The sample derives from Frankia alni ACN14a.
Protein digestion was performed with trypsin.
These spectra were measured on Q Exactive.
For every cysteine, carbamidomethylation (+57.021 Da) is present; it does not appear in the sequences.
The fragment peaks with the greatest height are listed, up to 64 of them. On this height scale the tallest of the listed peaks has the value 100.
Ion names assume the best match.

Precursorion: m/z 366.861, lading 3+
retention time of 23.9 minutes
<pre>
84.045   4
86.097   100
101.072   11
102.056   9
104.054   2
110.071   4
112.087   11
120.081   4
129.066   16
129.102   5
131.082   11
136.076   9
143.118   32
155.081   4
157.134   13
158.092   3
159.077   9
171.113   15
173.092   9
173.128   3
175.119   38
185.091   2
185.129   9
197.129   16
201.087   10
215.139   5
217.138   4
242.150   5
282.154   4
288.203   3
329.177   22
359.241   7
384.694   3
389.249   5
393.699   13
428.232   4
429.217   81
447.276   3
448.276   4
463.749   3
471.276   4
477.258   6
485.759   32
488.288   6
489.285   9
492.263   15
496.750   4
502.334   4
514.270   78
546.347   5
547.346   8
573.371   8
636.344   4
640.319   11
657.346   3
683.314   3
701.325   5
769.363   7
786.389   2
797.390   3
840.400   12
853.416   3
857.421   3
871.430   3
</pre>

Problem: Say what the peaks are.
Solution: {"y(1) +R": 175.12, "y(4) +YYR": 657.35, "y(4)++": 329.18, "y(5) +E": 786.39, "y(5)++": 393.70, "y(6) +A": 857.42, "y(6)++": 429.22, "y(7)++ +I": 485.76, "y(8)++ +G": 514.27, "b(2) +AG": 129.07, "b(3) +I": 242.15, "y(1)-NH3": 158.09, "y(3)-NH3": 477.26, "y(4)-NH3": 640.32, "y(5)-NH3": 769.36, "y(5)-H2O++": 384.69, "y(6)-NH3": 840.40, "a(2)": 101.07, "internal GI-CO": 143.12, "internal IA-CO": 157.13, "internal GI": 171.11, "internal AE-CO": 173.09, "internal IA": 185.13, "internal AE": 201.09, "E-H2O immonium": 84.05, "L/I immonium": 86.10, "E immonium": 102.06, "R-NH3 immonium": 112.09, "Y immonium": 136.08}

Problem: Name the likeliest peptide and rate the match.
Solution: AGIAEYYRR - confident, 99%